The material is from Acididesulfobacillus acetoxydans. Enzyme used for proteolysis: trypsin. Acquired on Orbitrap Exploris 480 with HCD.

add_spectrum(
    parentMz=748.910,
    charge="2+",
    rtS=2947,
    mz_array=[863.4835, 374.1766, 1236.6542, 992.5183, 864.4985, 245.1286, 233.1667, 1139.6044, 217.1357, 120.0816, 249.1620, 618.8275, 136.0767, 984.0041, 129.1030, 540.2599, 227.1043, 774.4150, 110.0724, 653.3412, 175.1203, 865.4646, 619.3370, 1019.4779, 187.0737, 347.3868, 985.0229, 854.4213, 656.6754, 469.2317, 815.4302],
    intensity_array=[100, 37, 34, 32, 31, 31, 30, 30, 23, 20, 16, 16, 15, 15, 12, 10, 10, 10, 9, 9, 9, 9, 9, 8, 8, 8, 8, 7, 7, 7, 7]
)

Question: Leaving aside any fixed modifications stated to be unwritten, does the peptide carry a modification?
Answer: None to report.

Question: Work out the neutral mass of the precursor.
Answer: Taking the proton mass 1.00728 off the m/z and then multiplying by 2 gives 1495.805 Da.

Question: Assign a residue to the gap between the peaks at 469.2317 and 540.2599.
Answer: The spacing comes out at 71.0282. That corresponds to alanine (A), residue mass 71.0371.

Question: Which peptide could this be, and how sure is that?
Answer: FLPFEPLLAMYR
ID confidence: 99%
Lower-ranked matches: none found

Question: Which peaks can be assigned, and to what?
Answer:
120.08,imm F
136.08,imm Y
175.12,y1
217.14,internal PF-28
227.10,internal EP
233.17,a2
245.13,internal PF
469.23,y3
540.26,y4
618.83,y10^2
653.34,y5
863.48,y7
992.52,y8
1139.60,y9
1236.65,y10

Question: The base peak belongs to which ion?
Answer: The peak at m/z 863.4835 comes from y7, that is, the last 7 residues (PLLAMYR), charge 1+.

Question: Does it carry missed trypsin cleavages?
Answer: No site was missed.